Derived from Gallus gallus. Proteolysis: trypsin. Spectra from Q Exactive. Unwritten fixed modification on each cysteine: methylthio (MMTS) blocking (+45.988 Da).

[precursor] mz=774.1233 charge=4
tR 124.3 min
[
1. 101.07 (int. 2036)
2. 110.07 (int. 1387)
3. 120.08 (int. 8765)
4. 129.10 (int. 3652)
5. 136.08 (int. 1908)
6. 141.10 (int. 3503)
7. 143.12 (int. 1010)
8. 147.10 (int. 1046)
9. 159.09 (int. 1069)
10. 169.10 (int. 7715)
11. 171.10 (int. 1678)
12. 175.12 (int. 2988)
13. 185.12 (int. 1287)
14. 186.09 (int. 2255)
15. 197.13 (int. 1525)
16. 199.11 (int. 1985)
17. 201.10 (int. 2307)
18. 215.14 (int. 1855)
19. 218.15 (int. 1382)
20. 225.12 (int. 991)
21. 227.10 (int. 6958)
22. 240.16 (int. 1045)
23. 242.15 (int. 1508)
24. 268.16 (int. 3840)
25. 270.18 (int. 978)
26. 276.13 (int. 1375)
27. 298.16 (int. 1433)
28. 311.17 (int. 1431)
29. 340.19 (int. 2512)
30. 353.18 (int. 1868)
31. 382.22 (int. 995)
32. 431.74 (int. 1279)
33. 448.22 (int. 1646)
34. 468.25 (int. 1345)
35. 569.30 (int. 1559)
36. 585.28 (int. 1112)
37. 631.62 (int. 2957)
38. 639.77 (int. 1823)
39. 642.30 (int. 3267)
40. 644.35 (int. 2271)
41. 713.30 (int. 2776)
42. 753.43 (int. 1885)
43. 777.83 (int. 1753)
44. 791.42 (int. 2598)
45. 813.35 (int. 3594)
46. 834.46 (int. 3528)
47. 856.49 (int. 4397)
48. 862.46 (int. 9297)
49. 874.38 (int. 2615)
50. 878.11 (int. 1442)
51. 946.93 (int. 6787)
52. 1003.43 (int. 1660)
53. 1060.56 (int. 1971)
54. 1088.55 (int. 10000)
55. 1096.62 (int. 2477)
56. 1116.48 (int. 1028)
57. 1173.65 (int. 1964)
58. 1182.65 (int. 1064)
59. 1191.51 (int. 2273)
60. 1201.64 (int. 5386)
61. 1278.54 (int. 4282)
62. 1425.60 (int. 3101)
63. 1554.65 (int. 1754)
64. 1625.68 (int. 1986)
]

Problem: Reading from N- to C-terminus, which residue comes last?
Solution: Arginine, written R.

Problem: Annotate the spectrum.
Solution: b9 (1088.55), b7 (862.46), imm(F) (120.08), internal AP (169.10), internal PE (227.10), y18++ (946.93), b10 (1201.64), y12 (1278.54), internal PAV (268.16), y15++ (813.35), a7 (834.46), y6 (642.30), y13 (1425.60), y1 (175.12), y18+++ (631.62), y13++ (713.30), y8 (874.38), b6 (791.42), internal PEL (340.19), y11 (1191.51), b5 (644.35), y15 (1625.68), a9 (1060.56), imm(Y) (136.08), y12++ (639.77), y14 (1554.65), y14++ (777.83), y9 (1003.43), y4 (448.22), internal AVA (242.15), imm(H) (110.07), internal PAVAE (468.25), b7++ (431.74), y5 (585.28)

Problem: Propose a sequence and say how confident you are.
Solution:
  IRPNYFAPELPAVAEFSTSETMGHSADR (high, 99%)

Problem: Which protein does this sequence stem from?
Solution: Trifunctional enzyme subunit beta, mitochondrial (HADHB, A0A8V0YB71), residues 222 to 249.

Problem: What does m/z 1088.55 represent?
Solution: m/z 1088.55: b9, the first 9 residues (IRPNYFAPE), charge 1+.

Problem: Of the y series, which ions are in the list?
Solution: y1, y4, y5, y6, y8, y9, y11, y12, y13, y14, y15 and y18.

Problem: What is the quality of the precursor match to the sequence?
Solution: The m/z should be 774.1238 in theory, so the error is -0.7 ppm.